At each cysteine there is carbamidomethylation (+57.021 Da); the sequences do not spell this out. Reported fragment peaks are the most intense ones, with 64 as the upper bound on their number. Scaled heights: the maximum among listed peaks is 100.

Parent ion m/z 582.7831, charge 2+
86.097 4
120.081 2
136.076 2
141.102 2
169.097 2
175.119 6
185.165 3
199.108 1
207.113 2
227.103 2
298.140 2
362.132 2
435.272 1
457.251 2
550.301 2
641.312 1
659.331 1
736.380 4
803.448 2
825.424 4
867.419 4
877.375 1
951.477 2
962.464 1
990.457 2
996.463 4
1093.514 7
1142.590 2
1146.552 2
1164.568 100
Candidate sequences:
1) APEMWDLFR, 90%
Modified residues: none | Elemental formula: C54H77N13O14S | Share of listed intensity explained: 23% | Bond coverage: 7 of 8 | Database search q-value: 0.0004 | Measured neutral mass: 1163.552 Da
Ion assignments:
- y1, 175.119
- y3, 435.272
- y4, 550.301
- y5, 736.380
- y6, 867.419
- y7, 996.463
- y8, 1093.514
- b2, 169.097
- b3, 298.140
- a2, 141.102
- L/I immonium, 86.097
- F immonium, 120.081

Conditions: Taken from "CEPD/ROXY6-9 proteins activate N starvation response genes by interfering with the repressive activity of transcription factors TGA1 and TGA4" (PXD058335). Sample organism: Arabidopsis thaliana. Digestion enzyme: trypsin. MS instrument: Q Exactive HF. The software merged each recognised isotope cluster into one peak at charge 1.